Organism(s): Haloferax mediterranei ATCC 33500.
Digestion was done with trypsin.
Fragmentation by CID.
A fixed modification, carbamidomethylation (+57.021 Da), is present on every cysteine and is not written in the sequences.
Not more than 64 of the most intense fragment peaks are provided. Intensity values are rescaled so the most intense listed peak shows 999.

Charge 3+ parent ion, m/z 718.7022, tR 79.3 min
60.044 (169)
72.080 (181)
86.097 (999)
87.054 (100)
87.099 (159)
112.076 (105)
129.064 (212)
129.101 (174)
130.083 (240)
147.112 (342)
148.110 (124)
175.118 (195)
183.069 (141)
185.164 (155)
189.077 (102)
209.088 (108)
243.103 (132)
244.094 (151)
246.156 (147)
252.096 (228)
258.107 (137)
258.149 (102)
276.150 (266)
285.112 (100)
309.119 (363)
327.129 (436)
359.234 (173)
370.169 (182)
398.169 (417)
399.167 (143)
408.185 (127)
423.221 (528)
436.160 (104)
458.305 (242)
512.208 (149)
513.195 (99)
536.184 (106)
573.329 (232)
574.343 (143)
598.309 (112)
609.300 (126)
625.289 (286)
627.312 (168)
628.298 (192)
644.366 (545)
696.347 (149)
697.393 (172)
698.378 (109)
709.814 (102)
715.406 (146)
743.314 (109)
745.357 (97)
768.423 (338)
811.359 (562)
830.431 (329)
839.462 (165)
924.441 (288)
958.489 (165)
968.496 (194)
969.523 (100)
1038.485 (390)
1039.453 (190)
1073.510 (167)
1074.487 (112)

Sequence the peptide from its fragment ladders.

Taking the precursor at m/z 718.7022 with its charge of 3+, we get a neutral mass of 2153.085 Da.

In the y series, reading runs from the C-terminus and begins at water plus a proton (19.018):
y1 175.118: +156.100 = R
y2 246.156: +71.038 = A
y3 359.234: +113.078 = L/I
y4 458.305: +99.071 = V
y5 573.329: +115.024 = D
y6 644.366: +71.037 = A
y7 715.406: +71.040 = A
y8 830.431: +115.025 = D
y(n) 958.489: +128.058 = tentatively Q, or A + G, order unknown
y(n) 1073.510: +115.021 = D
From the final y ion to the whole peptide (MH+): 1080.58 = unidentified residues

The b ladder begins at 1.007 (a proton) and is read from the N-terminus:
b(n) 598.309: +597.302 = unidentified residues
b(n) 697.393: +99.084 = V
b(n) 768.423: +71.030 = A
b(n) 839.462: +71.039 = A
b(n) 968.496: +129.034 = E

b 968.496 plus y 1073.510 differs from the neutral mass plus two protons by 113.09 = L/I

Partial sequence: (597.302 Da)VAAELD(128.058 Da)DAADVLAR. Any L could be I.

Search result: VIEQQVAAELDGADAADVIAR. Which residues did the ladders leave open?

597.302 = VIEQQ (calculated 597.312)
128.058 = GA (calculated 128.059)
The whole peptide comes to 2153.096 Da, against 2153.085 measured.

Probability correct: 99%
Peak identities:
* 72.080 = Imm-V
* 86.097 = Imm-L/I
* 87.099 = Imm-L/I iso1
* 175.118 = y1
* 185.164 = a2
* 246.156 = y2
* 258.107 = int. ADA
* 359.234 = y3
* 458.305 = y4
* 573.329 = y5
* 598.309 = b5
* 644.366 = y6
* 697.393 = b6
* 698.378 = y7-NH3
* 715.406 = y7
* 768.423 = b7
* 830.431 = y8
* 839.462 = b8
* 958.489 = y10
* 968.496 = b9
* 1073.510 = y11